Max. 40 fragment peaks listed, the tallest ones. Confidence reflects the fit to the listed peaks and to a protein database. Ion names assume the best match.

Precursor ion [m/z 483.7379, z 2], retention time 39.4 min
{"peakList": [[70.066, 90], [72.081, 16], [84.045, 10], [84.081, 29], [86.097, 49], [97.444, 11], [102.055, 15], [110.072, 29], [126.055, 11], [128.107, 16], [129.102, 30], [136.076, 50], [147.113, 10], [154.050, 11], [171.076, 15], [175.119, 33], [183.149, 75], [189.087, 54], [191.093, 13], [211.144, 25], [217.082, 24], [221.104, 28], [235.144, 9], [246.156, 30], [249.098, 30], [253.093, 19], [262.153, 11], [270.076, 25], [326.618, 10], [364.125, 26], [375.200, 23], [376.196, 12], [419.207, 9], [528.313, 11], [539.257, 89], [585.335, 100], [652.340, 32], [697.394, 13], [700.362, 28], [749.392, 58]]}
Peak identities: [(70.066, "imm P"), (84.045, "imm E-H2O"), (86.097, "imm L/I"), (102.055, "a1"), (110.072, "imm H"), (175.119, "y1"), (246.156, "y2"), (249.098, "b2-H2O"), (364.125, "b3-H2O"), (375.200, "y3"), (585.335, "y5"), (700.362, "y6")]
Candidates, best first:
- (ac)-SHDPIEAR (confidence 0.90)
Chemical formula: C40H63N13O15
Precursor error: +4.7 ppm
Explained intensity: 39%
Bond coverage: 5 of 7
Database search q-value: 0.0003
Taxon: Mus musculus
Precursor neutral mass: 965.461 Da
Order taken from the database: S1-H2, P4-I5

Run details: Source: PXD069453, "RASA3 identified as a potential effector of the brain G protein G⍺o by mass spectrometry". Organism(s): Mus musculus. Conditions of this sample: material: whole brain lysate immunoprecipitate; treatment: anti-Gαo IP, GDP; dose: 100 µM nucleotide; extract: gel plug in-gel tryptic digest. The protease here was trypsin. Instrument: Q Exactive Plus (fragmentation by HCD).